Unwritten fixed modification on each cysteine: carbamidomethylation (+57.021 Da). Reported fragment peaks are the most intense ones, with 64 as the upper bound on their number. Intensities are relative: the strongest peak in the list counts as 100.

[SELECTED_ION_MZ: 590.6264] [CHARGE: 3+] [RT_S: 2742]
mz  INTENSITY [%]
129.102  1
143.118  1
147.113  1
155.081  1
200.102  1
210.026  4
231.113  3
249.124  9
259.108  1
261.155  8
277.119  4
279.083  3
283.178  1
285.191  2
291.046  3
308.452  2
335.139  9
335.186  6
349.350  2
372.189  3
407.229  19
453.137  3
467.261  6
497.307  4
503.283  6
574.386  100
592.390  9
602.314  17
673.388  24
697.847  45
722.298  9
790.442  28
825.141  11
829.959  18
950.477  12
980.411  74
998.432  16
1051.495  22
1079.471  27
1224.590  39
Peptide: EFVGIDGSGNVVALENK and a sodium ion in place of a proton (+21.982 Da), position not fixed by the fragments
Certainty: 90%
Not ruled out: none close
Labelled peaks:
y1-H2O: 129.10
y1: 147.11
a2: 249.12
b2-H2O: 259.11
y2: 261.16
b2: 277.12
y3-H2O: 372.19
y4: 503.28
y6: 673.39
y14++: 697.85
b10-H2O: 980.41
b11-H2O: 1079.47
y12: 1224.59

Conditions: Proteins were digested with trypsin. The data come from Q Exactive.